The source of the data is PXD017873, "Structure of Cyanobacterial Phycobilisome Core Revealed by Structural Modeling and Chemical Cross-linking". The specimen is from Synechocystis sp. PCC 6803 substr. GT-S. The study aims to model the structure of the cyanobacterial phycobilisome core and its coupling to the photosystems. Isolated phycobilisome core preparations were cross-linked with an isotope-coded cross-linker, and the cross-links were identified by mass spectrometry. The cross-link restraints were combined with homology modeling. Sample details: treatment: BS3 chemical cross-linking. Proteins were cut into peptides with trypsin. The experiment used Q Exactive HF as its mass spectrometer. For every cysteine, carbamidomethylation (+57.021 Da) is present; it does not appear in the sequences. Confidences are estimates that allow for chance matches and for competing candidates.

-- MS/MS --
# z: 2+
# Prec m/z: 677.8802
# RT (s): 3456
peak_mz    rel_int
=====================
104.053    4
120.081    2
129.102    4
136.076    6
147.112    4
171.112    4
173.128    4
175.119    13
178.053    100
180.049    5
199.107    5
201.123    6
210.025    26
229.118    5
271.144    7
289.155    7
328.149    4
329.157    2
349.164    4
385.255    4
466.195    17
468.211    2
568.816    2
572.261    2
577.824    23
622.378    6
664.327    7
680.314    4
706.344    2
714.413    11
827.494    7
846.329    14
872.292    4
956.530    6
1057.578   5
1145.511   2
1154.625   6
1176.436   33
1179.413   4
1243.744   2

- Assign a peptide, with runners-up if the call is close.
  LSPTELSLEPIR - 0.99

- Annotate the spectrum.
  m/z 173.13: a(2)
m/z 175.12: y(1)
m/z 201.12: b(2)
m/z 328.15: int. PTE
m/z 385.26: y(3)
m/z 568.82: y(10)-H2O++
m/z 577.82: y(10)++
m/z 714.41: y(6)
m/z 827.49: y(7)
m/z 956.53: y(8)
m/z 1057.58: y(9)

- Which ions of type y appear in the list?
  y1, y3, y6, y7, y8, y9 and y10.

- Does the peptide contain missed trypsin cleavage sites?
  None were missed.

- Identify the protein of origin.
  Slr5124 protein (slr5124, Q6ZEK6), residues 31 to 42; the same sequence is also encoded elsewhere (other genes: 8).